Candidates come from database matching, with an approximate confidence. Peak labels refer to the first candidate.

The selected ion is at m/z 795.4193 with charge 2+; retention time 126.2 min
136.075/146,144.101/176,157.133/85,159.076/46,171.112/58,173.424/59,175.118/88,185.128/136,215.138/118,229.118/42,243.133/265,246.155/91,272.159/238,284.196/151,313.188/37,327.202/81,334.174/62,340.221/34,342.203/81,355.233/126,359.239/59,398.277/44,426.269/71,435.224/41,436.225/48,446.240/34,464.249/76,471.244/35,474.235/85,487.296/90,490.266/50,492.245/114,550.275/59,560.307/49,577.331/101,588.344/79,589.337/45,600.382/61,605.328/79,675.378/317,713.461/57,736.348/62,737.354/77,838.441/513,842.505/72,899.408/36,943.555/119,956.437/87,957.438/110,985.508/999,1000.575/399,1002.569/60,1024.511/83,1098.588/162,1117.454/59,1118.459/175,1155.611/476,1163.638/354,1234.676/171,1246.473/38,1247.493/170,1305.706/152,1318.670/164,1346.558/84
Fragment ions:
m/z 985.508: y9
m/z 838.441: y8
m/z 1155.611: y11
m/z 675.378: y7
m/z 272.159: b3
m/z 1318.670: y12
m/z 1098.588: y10
m/z 136.075: imm. Y
m/z 185.128: internal-AL
m/z 492.245: b5
m/z 577.331: a6
m/z 246.155: y2
m/z 175.118: y1
m/z 157.133: internal-AL-CO
m/z 474.235: b5-H2O
m/z 327.202: internal-AALA
m/z 588.344: y6
m/z 605.328: b6
m/z 464.249: a5
m/z 334.174: internal-GLY
m/z 359.239: y3
m/z 171.112: internal-GL
m/z 159.076: b2
m/z 435.224: b4
Possible identities:
* TGLYGIFYSSAALAR (confidence 99%)
PTMs: none | Calculated mass: 1588.8249 Da | Intensity explained: 52% | Order not shown by the fragments: T1-G2, S10-A12

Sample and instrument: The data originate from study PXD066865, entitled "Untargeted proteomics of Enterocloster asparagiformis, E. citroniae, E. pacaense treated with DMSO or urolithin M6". The sample was digested using trypsin. Acquired on Orbitrap Fusion.